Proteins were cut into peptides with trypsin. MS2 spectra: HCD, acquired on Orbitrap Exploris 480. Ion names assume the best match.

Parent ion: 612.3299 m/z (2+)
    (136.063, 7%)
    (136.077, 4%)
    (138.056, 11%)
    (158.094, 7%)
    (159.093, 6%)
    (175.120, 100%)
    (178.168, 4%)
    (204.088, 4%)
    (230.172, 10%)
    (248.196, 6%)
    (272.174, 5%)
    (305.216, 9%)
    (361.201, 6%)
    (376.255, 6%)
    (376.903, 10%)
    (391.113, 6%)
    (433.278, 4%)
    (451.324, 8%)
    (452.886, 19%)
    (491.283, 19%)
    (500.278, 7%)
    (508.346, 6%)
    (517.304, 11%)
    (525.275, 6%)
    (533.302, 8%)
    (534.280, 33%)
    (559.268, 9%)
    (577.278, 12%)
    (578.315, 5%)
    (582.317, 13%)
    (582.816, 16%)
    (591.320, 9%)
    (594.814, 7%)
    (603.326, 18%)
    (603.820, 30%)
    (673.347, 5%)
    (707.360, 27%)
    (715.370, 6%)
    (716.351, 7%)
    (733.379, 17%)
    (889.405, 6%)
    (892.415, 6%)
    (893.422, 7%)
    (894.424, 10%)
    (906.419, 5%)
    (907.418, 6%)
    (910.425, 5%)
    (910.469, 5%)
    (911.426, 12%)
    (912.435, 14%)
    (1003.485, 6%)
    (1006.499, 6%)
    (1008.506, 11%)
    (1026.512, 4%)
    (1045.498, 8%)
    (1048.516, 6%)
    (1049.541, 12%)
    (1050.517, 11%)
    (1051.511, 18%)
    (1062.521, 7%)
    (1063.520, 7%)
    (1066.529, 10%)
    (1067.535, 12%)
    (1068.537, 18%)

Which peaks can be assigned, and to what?
y1 175.120; y3 517.304; y5 733.379; b1 376.255; b2 491.283; b3 578.315; b4 707.360; b6 1049.541; b6++ 525.275; y1-NH3 158.094; y3-NH3 500.278; y5-H2O 715.370; y5-NH3 716.351; precursor-H2O++ 603.326; precursor-NH3++ 603.820; internal SEWR 559.268; immonium W 159.093; whole tag 305.216

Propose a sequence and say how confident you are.
(tmtpro)-ADSEWRR
Match confidence: high, 95%
Other candidates: n/a

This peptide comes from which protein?
Eukaryotic translation initiation factor 3 subunit A (Eif3a, P23116), residues 905 to 911; it is shared, with other genes numbering 1.

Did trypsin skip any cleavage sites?
Yes, 1: after R6.

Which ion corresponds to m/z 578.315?
The ion b3 gives the peak at m/z 578.315; it corresponds to the first 3 residues (ADS), charge 1+.

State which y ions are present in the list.
y1, y3 and y5.